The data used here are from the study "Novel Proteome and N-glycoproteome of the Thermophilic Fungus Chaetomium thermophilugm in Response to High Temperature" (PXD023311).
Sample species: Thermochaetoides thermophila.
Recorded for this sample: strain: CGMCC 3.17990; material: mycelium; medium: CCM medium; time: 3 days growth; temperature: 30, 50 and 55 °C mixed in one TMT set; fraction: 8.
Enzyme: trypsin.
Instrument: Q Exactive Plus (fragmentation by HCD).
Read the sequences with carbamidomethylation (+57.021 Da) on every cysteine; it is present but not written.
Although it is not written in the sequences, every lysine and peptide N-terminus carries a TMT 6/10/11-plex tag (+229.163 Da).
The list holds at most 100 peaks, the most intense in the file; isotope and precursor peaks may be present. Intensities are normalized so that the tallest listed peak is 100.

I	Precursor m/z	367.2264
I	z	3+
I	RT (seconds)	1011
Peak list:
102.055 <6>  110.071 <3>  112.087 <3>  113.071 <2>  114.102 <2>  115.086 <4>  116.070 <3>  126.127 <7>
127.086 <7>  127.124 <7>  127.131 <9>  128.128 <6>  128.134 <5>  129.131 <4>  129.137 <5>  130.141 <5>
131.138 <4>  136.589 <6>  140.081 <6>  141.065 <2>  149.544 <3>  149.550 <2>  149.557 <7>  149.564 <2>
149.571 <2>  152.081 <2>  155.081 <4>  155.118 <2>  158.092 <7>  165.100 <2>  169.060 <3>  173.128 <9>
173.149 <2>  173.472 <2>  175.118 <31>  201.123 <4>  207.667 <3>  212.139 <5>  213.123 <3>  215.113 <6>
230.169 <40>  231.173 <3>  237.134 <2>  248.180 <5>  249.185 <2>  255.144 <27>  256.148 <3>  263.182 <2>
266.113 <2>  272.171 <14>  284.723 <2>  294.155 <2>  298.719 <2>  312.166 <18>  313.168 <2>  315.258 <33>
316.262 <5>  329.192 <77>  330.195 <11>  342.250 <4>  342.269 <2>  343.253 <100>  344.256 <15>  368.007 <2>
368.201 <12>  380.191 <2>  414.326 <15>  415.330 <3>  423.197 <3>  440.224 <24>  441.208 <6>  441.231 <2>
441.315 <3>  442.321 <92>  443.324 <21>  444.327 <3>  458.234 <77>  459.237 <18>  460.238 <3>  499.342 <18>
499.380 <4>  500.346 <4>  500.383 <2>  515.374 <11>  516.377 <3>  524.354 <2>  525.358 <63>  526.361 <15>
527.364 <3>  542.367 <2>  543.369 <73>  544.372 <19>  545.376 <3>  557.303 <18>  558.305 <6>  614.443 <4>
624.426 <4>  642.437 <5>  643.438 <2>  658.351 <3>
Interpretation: LVTVEGPR
Probability: 99%
Other possibilities: none in contention
Mass error: -2.4 ppm
Matched intensity: 87%
Bonds covered: 7 of 7
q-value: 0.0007
Order taken from the database: none
Peak labels: 102.055 is E immonium | 112.087 is R-NH3 immonium | 126.127 is reporter ion | 127.086 is internal GP-CO | 127.124 is reporter ion | 127.131 is reporter ion | 128.128 is reporter ion | 128.134 is reporter ion | 129.131 is reporter ion | 129.137 is reporter ion | 130.141 is reporter ion | 131.138 is reporter ion | 136.589 is y2^2+ | 155.081 is internal GP | 158.092 is y1-NH3 | 165.100 is y3^2+ | 173.128 is internal VT-CO | 175.118 is y1 | 201.123 is internal VT | 230.169 is whole tag | 231.173 is whole tag 13C | 255.144 is y2-NH3 | 256.148 is y2-NH3 13C | 272.171 is y2 | 312.166 is y3-NH3 | 313.168 is y3-NH3 13C | 315.258 is a1 | 316.262 is a1 13C | 329.192 is y3 | 330.195 is y3 13C | 343.253 is b1 | 344.256 is b1 13C | 414.326 is a2 | 415.330 is a2 13C | 440.224 is y4-H2O | 441.208 is y4-NH3 | 441.231 is y4-H2O 13C | 442.321 is b2 | 443.324 is b2 13C | 444.327 is b2 13C2 | 458.234 is y4 | 459.237 is y4 13C | 460.238 is y4 13C2 | 515.374 is a3 | 516.377 is a3 13C | 525.358 is b3-H2O | 526.361 is b3-H2O 13C | 527.364 is b3-H2O 13C2 | 543.369 is b3 | 544.372 is b3 13C | 545.376 is b3 13C2 | 557.303 is y5 | 558.305 is y5 13C | 614.443 is a4 | 624.426 is b4-H2O | 642.437 is b4 | 643.438 is b4 13C | 658.351 is y6